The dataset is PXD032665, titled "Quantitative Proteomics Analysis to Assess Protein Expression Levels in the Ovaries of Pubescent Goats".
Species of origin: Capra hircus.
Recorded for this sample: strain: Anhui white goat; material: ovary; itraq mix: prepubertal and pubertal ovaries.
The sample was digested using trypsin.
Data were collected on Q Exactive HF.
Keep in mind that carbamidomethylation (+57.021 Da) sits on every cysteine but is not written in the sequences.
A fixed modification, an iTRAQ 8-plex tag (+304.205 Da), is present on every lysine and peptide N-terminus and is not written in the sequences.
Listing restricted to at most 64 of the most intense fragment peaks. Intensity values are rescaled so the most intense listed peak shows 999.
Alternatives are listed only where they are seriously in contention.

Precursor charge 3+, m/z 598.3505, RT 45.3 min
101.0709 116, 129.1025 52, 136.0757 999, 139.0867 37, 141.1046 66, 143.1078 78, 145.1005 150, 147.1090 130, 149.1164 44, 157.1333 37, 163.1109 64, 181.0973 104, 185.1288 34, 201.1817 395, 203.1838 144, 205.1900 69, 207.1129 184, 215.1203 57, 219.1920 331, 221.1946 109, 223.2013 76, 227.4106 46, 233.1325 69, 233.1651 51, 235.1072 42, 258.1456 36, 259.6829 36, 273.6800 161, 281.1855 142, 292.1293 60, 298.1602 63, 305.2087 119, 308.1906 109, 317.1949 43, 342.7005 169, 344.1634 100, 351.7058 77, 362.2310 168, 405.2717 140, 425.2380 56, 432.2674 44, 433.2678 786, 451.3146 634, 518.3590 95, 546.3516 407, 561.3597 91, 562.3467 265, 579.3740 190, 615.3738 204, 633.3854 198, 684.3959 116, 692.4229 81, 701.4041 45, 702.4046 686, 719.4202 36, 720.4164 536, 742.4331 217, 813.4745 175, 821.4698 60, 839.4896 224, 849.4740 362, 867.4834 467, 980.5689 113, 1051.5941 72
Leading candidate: GAISSFIAYQK
Confidence: 99%
Modifications: only the fixed ones | Molecular formula: C69[13C]14H133N19[15N]2O22 | Calculated monoisotopic mass: 1792.0344 Da | Matched intensity: 70% | Backbone bonds with an ion: 10 of 10 | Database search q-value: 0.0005 | Specificity: one end was not made by the enzyme | Stretches of unproven order: none
Peak annotations:
* 101.07 = imm(Q)
* 136.08 = imm(Y)
* 157.13 = internal-AI-CO
* 185.13 = internal-AI
* 207.11 = internal-SF-CO
* 235.11 = internal-SF
* 292.13 = internal-YQ
* 305.21 = intact tag
* 362.23 = b1
* 405.27 = a2
* 433.27 = b2
* 451.31 = y1
* 518.36 = a3
* 546.35 = b3
* 561.36 = y2-H2O
* 562.35 = y2-NH3
* 579.37 = y2
* 615.37 = b4-H2O
* 633.39 = b4
* 692.42 = a5
* 702.40 = b5-H2O
* 720.42 = b5
* 742.43 = y3
* 813.47 = y4
* 839.49 = a6
* 849.47 = b6-H2O
* 867.48 = b6
* 980.57 = b7
* 1051.59 = b8